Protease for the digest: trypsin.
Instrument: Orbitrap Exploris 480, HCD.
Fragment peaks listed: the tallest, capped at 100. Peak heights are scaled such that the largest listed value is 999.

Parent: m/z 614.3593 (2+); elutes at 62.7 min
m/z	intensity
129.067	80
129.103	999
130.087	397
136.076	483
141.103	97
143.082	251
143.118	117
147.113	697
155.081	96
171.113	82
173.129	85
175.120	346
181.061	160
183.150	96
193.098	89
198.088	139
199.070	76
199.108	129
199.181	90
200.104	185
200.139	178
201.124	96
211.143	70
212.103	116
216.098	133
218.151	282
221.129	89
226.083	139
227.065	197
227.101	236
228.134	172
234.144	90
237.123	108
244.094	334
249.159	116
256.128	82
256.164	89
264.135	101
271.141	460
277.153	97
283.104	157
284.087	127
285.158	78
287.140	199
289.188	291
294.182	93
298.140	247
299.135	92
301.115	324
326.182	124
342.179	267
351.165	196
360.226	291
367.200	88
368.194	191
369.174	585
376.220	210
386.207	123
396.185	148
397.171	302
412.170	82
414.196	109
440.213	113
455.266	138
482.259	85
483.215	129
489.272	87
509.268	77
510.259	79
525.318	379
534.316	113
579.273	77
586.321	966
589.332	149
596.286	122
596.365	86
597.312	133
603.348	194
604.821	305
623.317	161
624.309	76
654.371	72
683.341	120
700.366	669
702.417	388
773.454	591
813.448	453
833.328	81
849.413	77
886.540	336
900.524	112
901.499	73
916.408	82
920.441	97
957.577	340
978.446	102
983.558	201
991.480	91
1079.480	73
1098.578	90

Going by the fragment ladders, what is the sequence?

Precursor m/z = 614.3593, charge = 2+, neutral mass = 1226.704 Da.

y ladder from the C-terminus, baseline water + proton = 19.018:
y1 147.113: +128.095 = K
y2 218.151: +71.038 = A
y3 289.188: +71.037 = A
y4 376.220: +87.032 = S
y6 603.348: +227.128 = possibly A + R, or L/I + N, or Q + V
y7 702.417: +99.069 = V
y8 773.454: +71.037 = A
y9 886.540: +113.086 = L/I
y10 957.577: +71.037 = A
Intact peptide (MH+) less the final y ion: 270.13 = possibly N + R

b ions, from the N-terminus, starting at a proton (1.007):
b2 143.082: +142.075 = perhaps A + A
b3 271.141: +128.059 = Q
b4 342.179: +71.038 = A
b5 455.266: +113.087 = L/I

Partial sequence: [gap 142.075]QALAV[gap 227.128]SAAK. L is written for L/I.

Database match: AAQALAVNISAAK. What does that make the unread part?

The gap of 142.075 is AA, calculated 142.074.
The gap of 227.128 is NI, calculated 227.127.
The whole peptide comes to 1226.698 Da, against 1226.704 measured.

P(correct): 99%
What each peak is:
| m/z | ion |
|---|---|
| 147.113 | y1 +K |
| 218.151 | y2 +A |
| 289.188 | y3 +A |
| 376.220 | y4 +S |
| 603.348 | y6 +NI |
| 702.417 | y7 +V |
| 773.454 | y8 +A |
| 886.540 | y9 +L |
| 957.577 | y10 +A |
| 143.082 | b2 +AA |
| 271.141 | b3 +Q |
| 342.179 | b4 +A |
| 455.266 | b5 +L |
| 129.103 | y1-H2O |
| 130.087 | y1-NH3 |
| 200.139 | y2-H2O |
| 201.124 | y2-NH3 |
| 586.321 | y6-NH3 |
| 534.316 | y11-H2O++ |
| 256.164 | int(ALA) |
| 285.158 | int(AVN) |
| 386.207 | int(NISA) |